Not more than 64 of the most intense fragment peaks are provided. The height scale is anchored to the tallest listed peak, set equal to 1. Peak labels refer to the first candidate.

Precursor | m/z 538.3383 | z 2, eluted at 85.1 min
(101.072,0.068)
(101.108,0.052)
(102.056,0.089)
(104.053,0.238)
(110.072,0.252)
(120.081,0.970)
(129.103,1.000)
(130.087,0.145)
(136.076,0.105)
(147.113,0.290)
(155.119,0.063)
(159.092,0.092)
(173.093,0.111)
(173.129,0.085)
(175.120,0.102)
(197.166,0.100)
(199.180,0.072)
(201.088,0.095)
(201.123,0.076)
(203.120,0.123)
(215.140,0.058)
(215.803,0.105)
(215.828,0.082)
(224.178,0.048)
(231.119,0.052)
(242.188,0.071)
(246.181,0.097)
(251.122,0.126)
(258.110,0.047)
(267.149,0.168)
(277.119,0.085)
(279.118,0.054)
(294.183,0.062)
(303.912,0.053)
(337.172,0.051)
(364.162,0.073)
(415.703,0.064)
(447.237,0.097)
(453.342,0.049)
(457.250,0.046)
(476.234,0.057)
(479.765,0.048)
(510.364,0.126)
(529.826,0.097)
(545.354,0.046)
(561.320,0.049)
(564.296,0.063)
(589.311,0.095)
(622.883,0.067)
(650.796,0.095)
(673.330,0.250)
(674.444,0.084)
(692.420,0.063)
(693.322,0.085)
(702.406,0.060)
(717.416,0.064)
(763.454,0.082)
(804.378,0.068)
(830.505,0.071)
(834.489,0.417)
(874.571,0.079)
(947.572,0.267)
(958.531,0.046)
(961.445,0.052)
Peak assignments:
147.11: y1 +K
246.18: y2 +V
545.35: y4 +WL
692.42: y5 +F
763.45: y6 +A
834.49: y7 +A
947.57: y8 +L
242.19: b2 +KL
717.42: b6
830.51: b7 +L
129.10: y1-H2O
130.09: y1-NH3
224.18: b2-H2O
101.11: a1
529.83: precursor-NH3^2
476.23: int. AAFW
120.08: imm F
159.09: imm W
Likeliest peptide: KLAAFWLVK [99%]
Modified residues: none | Formula: C55H86N12O10 | Mass error: +2.8 ppm | Explained intensity: 49% | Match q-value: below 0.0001 | Residues the ladder does not order: none

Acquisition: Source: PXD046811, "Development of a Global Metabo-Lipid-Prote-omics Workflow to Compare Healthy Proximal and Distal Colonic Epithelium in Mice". Sample organism: Mus musculus. Sample conditions: genotype: wild type; health: healthy. Proteins were subjected to digestion with trypsin. Fragmentation was carried out by HCD, with Q Exactive HF-X as the instrument.